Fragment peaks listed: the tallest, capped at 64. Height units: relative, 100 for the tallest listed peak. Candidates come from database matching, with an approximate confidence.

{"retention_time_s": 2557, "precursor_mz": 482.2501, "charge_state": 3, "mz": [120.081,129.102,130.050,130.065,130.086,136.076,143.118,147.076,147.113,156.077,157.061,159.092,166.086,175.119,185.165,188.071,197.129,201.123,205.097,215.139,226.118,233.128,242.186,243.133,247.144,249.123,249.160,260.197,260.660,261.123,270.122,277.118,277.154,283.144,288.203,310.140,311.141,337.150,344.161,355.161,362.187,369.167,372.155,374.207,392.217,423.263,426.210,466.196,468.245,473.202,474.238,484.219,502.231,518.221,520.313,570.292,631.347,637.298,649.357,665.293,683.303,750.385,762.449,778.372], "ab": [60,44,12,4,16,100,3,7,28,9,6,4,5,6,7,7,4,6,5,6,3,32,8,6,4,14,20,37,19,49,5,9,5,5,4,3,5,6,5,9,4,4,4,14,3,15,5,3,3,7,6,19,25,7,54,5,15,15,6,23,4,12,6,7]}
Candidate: EDKFYLEPYLK
Confidence: 0.99
PTMs: none
Elemental formula: C70H101N13O20
Precursor error: -0.1 ppm
Backbone bonds with an ion: 6 of 10
Taxon: Mus musculus
Precursor neutral mass: 1443.728 Da
Specificity: one end was not made by the enzyme
Order not shown by the fragments: E1-Y5
Fragment matches:
120.08 F immonium
129.10 y1-H2O+
130.09 y1-NH3+
136.08 Y immonium
147.11 y1+
215.14 LE-CO internal
233.13 PY-CO internal
242.19 y2-H2O+
243.13 LE internal
249.16 YL-CO internal
260.20 y2+
260.66 y4++
261.12 PY internal
277.15 YL internal
283.14 FY-CO internal
311.14 FY internal
355.16 b3-H2O+
374.21 PYL internal
423.26 y3+
502.23 b4-H2O+
520.31 y4+
631.35 y5-H2O+
649.36 y5+
665.29 b5-H2O+
683.30 b5+
778.37 b6-H2O+

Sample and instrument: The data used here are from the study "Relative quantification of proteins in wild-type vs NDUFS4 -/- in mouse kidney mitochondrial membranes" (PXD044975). The analysed material came from Mus musculus. Sample conditions: material: kidney mitochondrial membranes; genotype: Ndufs4 knockout (-/-); health: Leigh syndrome model; time: age 4-5 weeks. Digested with trypsin. Data were collected with HCD fragmentation on Q Exactive HF.